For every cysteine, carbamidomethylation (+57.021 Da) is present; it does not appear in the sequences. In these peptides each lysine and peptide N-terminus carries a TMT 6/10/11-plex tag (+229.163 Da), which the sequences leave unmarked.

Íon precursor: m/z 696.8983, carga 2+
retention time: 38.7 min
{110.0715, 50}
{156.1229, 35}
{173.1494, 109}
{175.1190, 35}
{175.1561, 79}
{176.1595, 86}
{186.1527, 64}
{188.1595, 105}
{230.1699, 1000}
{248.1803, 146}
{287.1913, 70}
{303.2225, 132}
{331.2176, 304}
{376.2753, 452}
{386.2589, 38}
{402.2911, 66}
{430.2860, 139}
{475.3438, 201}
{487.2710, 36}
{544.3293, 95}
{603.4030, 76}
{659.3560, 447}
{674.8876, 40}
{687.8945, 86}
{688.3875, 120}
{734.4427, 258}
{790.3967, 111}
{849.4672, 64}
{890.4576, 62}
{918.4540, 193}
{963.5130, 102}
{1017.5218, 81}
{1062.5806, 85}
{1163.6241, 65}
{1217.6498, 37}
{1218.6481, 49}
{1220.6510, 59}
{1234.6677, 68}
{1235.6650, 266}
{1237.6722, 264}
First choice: TVNDMQVK - 99%
Modifications: only the fixed ones
Molecular formula: C54[13C]8H107N13[15N]2O18S
Theoretical neutral mass: 1391.7848 Da
Matched intensity: 71%
Bond coverage: 7 of 7
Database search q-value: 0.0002
Source protein: Actinin alpha 4 (ACTN4, A0A669F440)
Observed mass: 1391.782 Da
Interpreted peaks:
{110.0715, 50} n/a
{156.1229, 35} n/a
{173.1494, 109} n/a
{175.1190, 35} n/a
{175.1561, 79} n/a
{176.1595, 86} n/a
{186.1527, 64} n/a
{188.1595, 105} n/a
{230.1699, 1000} intact tag
{248.1803, 146} n/a
{287.1913, 70} n/a
{303.2225, 132} a1+
{331.2176, 304} b1+
{376.2753, 452} y1+
{386.2589, 38} n/a
{402.2911, 66} a2+
{430.2860, 139} b2+
{475.3438, 201} y2+
{487.2710, 36} n/a
{544.3293, 95} b3+
{603.4030, 76} y3+
{659.3560, 447} b4+
{674.8876, 40} n/a
{687.8945, 86} parent-H2O++
{688.3875, 120} parent-NH3++
{734.4427, 258} y4+
{790.3967, 111} b5+
{849.4672, 64} y5+
{890.4576, 62} a6+
{918.4540, 193} b6+
{963.5130, 102} y6+
{1017.5218, 81} b7+
{1062.5806, 85} y7+
{1163.6241, 65} n/a
{1217.6498, 37} n/a
{1218.6481, 49} n/a
{1220.6510, 59} n/a
{1234.6677, 68} n/a
{1235.6650, 266} n/a
{1237.6722, 264} n/a

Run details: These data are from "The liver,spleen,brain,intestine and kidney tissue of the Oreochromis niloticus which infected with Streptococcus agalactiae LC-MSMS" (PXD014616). Source organism: Oreochromis niloticus niloticus. Experimental condition: fraction: 10. Proteolytic enzyme: trypsin. The fragmentation method was HCD, and the measurements were made on Q Exactive.